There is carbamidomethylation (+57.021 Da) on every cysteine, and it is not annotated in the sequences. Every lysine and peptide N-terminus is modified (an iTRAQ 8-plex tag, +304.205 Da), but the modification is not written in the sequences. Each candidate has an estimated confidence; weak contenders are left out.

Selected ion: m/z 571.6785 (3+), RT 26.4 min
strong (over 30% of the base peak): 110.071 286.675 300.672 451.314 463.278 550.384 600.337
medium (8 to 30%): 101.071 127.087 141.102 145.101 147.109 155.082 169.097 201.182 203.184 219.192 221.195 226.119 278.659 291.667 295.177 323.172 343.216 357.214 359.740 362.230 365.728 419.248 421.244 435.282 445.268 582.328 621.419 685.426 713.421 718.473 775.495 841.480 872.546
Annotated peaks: 300.67 (b3²⁺) | 110.07 (Imm-H) | 600.34 (b3) | 451.31 (y1) | 463.28 (b2) | 550.38 (y2) | 445.27 (b2-H2O) | 421.24 (b5²⁺) | 713.42 (b4) | 872.55 (y6) | 155.08 (PG internal) | 357.21 (b4²⁺) | 362.23 (b1) | 323.17 (PGPA internal) | 169.10 (PA internal) | 775.50 (y5) | 718.47 (y4) | 841.48 (b5) | 621.42 (y3) | 101.07 (Imm-Q) | 291.67 (b3-H2O²⁺) | 359.74 (y4²⁺) | 582.33 (b9²⁺) | 226.12 (QP internal) | 685.43 (a4) | 127.09 (PG-CO internal) | 141.10 (PA-CO internal) | 435.28 (a2)
Rank 1: GTHLQPGPAVK
Est. probability: 99%
Chemical formula: C63[13C]14H129N21[15N]2O20
Calculated mass: 1712.0195 Da
Mass error: -3.4 ppm
Intensity explained: 80%
Bond coverage: 10 of 10
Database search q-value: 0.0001
Residues whose order the peaks leave open: none

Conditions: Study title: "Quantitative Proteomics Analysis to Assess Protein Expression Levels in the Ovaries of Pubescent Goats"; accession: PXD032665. Sample origin: Capra hircus. Experimental condition: strain: Anhui white goat; material: ovary; itraq mix: prepubertal and pubertal ovaries. Proteolysis was carried out with trypsin. The measurements were made on Q Exactive HF.